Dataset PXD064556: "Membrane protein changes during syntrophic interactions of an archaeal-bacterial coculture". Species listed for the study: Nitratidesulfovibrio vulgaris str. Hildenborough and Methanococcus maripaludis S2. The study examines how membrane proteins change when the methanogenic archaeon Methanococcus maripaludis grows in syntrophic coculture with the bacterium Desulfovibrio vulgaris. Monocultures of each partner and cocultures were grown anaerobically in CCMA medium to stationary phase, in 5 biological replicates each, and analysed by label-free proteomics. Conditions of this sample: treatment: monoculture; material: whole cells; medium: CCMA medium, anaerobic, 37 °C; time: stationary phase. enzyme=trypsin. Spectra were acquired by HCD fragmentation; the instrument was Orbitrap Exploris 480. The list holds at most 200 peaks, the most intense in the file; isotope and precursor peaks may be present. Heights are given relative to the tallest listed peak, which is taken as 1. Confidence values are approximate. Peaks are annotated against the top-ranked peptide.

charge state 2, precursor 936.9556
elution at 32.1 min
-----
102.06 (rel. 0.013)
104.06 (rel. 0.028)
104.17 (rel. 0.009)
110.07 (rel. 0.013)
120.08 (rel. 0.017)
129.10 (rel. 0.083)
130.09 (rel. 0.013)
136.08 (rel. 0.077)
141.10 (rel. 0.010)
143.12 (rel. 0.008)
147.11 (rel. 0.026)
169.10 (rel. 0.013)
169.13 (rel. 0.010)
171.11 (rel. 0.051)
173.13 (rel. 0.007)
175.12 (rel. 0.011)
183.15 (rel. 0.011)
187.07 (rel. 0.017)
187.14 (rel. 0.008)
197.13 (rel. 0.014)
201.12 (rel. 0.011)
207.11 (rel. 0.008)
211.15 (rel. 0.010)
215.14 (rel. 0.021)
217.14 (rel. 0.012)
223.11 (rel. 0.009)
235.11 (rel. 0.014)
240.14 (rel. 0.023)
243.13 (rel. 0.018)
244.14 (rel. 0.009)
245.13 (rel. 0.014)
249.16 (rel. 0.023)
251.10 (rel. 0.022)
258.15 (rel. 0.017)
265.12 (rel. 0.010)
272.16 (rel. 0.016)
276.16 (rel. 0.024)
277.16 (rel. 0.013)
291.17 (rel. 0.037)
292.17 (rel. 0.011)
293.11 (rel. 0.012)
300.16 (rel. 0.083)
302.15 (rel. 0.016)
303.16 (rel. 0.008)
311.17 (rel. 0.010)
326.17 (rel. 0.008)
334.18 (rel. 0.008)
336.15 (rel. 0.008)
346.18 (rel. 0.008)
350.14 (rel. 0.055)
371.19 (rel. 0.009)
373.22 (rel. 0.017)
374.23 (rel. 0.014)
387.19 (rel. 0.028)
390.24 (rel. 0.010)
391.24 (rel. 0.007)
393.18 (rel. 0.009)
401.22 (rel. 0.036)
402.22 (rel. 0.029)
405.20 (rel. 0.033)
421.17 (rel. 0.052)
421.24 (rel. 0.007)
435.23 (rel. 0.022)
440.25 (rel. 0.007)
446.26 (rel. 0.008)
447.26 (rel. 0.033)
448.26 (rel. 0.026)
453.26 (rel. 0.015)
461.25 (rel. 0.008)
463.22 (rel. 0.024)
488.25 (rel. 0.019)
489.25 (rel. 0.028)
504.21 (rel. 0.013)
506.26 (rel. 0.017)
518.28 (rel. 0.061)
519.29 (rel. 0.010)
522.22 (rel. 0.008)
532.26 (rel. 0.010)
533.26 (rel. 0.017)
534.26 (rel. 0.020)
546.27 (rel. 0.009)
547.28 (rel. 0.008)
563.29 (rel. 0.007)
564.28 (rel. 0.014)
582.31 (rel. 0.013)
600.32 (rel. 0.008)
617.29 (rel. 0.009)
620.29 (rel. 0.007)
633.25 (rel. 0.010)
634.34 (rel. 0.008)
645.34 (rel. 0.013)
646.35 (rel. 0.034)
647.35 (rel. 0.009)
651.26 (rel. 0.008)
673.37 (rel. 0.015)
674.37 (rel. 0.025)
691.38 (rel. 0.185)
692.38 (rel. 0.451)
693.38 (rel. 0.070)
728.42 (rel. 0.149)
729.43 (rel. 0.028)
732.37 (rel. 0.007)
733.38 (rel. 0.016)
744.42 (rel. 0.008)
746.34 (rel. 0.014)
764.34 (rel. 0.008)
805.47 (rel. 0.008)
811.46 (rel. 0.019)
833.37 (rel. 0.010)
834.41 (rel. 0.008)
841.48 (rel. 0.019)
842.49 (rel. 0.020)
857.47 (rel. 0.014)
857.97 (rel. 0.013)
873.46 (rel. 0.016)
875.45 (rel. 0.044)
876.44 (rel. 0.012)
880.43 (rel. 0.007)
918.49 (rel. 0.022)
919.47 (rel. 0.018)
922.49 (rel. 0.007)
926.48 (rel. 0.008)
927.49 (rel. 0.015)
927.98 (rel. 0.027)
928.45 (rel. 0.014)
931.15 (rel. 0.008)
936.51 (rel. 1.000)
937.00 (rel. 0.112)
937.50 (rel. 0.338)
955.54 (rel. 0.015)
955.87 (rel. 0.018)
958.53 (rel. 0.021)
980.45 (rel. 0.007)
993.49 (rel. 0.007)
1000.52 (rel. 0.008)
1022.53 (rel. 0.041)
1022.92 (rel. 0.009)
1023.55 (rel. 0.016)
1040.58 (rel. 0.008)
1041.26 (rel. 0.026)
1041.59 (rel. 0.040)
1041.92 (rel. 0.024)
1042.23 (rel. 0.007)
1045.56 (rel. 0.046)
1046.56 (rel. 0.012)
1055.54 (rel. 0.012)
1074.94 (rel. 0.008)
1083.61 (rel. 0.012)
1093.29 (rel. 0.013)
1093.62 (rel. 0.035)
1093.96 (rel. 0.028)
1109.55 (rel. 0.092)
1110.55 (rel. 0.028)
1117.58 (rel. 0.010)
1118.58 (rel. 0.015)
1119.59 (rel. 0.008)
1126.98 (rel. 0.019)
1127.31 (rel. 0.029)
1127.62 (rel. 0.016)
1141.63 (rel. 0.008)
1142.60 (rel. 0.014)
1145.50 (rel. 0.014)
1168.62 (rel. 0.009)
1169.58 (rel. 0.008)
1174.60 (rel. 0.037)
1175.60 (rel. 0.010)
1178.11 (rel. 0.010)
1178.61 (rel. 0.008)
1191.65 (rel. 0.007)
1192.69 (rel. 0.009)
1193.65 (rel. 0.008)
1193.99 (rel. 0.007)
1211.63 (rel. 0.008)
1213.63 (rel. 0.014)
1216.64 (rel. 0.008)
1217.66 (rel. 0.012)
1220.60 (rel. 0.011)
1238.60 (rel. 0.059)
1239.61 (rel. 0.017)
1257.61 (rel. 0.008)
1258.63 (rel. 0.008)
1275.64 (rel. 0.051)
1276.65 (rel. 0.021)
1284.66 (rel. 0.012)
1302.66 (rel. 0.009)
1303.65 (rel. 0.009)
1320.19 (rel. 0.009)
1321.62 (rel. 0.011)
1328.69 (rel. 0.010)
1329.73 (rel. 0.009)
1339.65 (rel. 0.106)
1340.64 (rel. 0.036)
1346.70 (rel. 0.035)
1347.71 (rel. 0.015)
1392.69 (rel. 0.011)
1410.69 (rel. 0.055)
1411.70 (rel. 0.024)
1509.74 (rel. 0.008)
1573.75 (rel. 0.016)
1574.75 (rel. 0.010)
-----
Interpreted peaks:
147.11  y1
276.16  y2
405.20  y3
518.28  y4
728.42  y6
875.45  y7
1022.53  y8
1109.55  y9
1238.60  y10
1339.65  y11
1410.69  y12
1573.75  y13
171.11  b2
300.16  b3
463.22  b4
534.26  b5
764.34  b7
129.10  y1-H2O
130.09  y1-NH3
258.15  y2-H2O
387.19  y3-H2O
811.46  y7-CH4SO
958.53  y8-CH4SO
1045.56  y9-CH4SO
546.27  y9-H2O²⁺
1174.60  y10-CH4SO
1220.60  y10-H2O
1275.64  y11-CH4SO
1321.62  y11-H2O
1346.70  y12-CH4SO
1392.69  y12-H2O
1509.74  y13-CH4SO
617.29  b6-H2O
746.34  b7-H2O
833.37  b8-H2O
980.45  b9-H2O
143.12  a2
272.16  a3
435.23  a4
506.26  a5
928.45  precursor-NH3²⁺
336.15  internal YAT
350.14  internal GEY
421.17  internal GEYA
102.06  imm(E)
120.08  imm(F)
136.08  imm(Y)
519.29  y4 isotope
729.43  y6 isotope
1046.56  y9-CH4SO isotope
1175.60  y10-CH4SO isotope
1239.61  y10 isotope
1276.65  y11-CH4SO isotope
1340.64  y11 isotope
1347.71  y12-CH4SO isotope
1411.70  y12 isotope
1574.75  y13 isotope
Candidate: IGEYATESFM(ox)PILEEK, very strong
PTMs: oxidation on M10
Monoisotopic mass: 1871.8863 Da
Mass error: +5.5 ppm
Cleavages seen: 13 of 15
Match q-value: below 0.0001
Taxon: Methanococcus maripaludis
Order not fixed by the main ion series: I1-G2, P11-I12